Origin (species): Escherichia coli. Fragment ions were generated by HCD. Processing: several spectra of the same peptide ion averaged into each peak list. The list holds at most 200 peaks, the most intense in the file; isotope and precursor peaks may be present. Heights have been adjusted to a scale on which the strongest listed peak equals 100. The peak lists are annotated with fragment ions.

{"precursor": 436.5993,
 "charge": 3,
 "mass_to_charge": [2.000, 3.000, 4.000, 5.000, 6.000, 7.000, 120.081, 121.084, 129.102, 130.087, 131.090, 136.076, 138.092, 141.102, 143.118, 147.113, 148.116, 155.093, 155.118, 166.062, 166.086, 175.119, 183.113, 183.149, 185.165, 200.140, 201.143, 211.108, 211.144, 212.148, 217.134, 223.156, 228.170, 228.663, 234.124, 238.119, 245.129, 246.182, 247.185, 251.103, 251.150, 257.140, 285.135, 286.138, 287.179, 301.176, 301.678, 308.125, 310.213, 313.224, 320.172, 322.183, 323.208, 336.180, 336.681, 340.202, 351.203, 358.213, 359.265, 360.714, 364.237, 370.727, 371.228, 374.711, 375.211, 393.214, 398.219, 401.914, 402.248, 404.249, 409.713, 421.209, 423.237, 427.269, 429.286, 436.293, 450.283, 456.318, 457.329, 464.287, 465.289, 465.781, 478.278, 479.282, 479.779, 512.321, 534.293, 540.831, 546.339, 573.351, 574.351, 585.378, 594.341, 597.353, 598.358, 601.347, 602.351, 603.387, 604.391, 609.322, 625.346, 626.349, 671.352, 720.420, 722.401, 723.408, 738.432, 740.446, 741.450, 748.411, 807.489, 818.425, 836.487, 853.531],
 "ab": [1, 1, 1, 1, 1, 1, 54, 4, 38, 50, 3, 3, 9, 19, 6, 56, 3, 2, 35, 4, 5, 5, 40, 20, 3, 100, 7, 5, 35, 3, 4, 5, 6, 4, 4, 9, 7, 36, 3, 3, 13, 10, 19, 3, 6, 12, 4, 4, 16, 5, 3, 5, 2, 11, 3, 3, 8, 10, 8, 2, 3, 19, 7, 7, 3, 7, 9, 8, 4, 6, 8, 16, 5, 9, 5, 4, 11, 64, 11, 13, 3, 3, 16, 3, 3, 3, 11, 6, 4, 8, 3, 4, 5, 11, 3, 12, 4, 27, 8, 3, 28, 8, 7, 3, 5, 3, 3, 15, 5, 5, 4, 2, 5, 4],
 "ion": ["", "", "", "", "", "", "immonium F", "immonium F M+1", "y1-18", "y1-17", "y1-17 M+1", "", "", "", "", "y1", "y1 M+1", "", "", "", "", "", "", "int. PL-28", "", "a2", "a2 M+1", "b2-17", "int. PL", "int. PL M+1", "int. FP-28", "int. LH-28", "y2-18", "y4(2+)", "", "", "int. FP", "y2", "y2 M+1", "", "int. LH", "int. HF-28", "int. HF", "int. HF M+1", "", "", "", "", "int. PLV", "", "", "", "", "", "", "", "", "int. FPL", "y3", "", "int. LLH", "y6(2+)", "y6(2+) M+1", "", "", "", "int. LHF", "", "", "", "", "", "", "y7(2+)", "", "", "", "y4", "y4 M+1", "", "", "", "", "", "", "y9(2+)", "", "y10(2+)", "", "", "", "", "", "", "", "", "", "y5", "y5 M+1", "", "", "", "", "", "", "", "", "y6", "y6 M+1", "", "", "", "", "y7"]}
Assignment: NLGGLLHFPLVK [high]
Modified residues: none | Calculated monoisotopic mass: 1306.7761 Da | Bonds covered: 9 of 11